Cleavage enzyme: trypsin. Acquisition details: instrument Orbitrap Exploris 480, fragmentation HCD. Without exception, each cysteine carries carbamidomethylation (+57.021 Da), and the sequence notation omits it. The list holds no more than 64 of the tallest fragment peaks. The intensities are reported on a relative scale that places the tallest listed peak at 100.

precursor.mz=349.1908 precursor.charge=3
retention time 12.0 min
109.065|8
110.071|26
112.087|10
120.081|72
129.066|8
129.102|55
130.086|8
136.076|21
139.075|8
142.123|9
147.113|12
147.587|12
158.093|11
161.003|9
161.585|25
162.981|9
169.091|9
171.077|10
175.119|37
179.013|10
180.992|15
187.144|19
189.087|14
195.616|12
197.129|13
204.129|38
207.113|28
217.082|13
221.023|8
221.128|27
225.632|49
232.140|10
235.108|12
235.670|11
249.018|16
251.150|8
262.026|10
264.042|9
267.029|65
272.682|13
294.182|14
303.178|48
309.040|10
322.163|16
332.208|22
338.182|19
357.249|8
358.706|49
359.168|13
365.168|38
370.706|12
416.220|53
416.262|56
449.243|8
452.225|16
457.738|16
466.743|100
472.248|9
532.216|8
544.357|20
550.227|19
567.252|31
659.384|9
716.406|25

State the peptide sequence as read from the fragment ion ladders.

The precursor m/z of 349.1908 at charge 3+ translates to a neutral mass of 1044.551 Da.

y series | from C-terminus | start H2O + H+ (19.018):
y1 175.119: +156.101 = R
y2 232.140: +57.021 = G
y3 303.178: +71.038 = A
y4 416.262: +113.084 = L/I
y5 544.357: +128.095 = K
y6 659.384: +115.027 = D
y7 716.406: +57.022 = G
What remains between the final y ion and the whole peptide (MH+)? 329.15 = a gap, left open

These singly charged ions give only part of the sequence: (329.15 Da)GDKLAGR. Leu and Ile weigh the same, so both are written L.

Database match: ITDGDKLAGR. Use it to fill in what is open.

329.15 = ITD (calculated 329.159)
Peptide mass: 1044.556 Da (calculated).

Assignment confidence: 90%
Annotated peaks: y1 +R at 175.119, y2 +G at 232.140, y3 +A at 303.178, y4 +L at 416.262, y5 +K at 544.357, y5++ at 272.682, y6 +D at 659.384, y7 +G at 716.406, y7++ at 358.706, y8++ +D at 416.220, y9++ +T at 466.743, y1-NH3 at 158.093, y9-H2O++ at 457.738, b2-H2O at 197.129, a2 at 187.144, R-NH3 immonium at 112.087